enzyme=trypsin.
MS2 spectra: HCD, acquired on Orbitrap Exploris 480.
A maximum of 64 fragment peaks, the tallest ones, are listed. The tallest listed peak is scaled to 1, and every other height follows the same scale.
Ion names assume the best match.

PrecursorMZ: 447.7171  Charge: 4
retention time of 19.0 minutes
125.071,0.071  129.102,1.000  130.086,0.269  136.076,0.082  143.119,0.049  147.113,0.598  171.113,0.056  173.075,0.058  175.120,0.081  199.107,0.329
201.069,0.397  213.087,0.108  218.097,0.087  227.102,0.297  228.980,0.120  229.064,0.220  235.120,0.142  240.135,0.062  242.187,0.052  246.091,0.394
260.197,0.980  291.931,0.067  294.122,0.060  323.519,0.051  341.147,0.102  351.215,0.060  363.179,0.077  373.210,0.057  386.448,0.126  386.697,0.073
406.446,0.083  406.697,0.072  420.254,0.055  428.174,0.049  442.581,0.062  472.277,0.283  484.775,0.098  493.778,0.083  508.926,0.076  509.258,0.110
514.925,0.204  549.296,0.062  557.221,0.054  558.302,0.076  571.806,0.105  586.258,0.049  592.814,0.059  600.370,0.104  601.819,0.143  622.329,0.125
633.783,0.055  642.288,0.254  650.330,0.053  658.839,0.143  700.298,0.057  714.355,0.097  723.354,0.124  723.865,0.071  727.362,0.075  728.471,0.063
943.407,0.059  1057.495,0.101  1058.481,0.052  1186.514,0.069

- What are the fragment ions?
  m/z 147.11: y(1)
m/z 260.20: y(2)
m/z 472.28: y(4)
m/z 600.37: y(5)
m/z 728.47: y(6)
m/z 493.78: y(8) 2+
m/z 558.30: y(9) 2+
m/z 601.82: y(10) 2+
m/z 658.84: y(11) 2+
m/z 723.35: y(12) 2+
m/z 514.93: y(13) 3+
m/z 386.45: y(13) 4+
m/z 246.09: b(2)
m/z 129.10: y(1)-H2O
m/z 130.09: y(1)-NH3
m/z 242.19: y(2)-H2O
m/z 420.25: y(7)-H2O 2+
m/z 484.78: y(8)-H2O 2+
m/z 549.30: y(9)-H2O 2+
m/z 592.81: y(10)-H2O 2+
m/z 650.33: y(11)-NH3 2+
m/z 714.36: y(12)-H2O 2+
m/z 229.06: b(2)-NH3
m/z 218.10: a(2)
m/z 199.11: internal PE-CO
m/z 213.09: internal PD
m/z 227.10: internal PE
m/z 341.15: internal NPE
m/z 428.17: internal PENS
m/z 557.22: internal PENSE
m/z 386.70: y(13) 4+ isotope

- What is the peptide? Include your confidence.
  MNPENSEEEKKPDIK (0.99)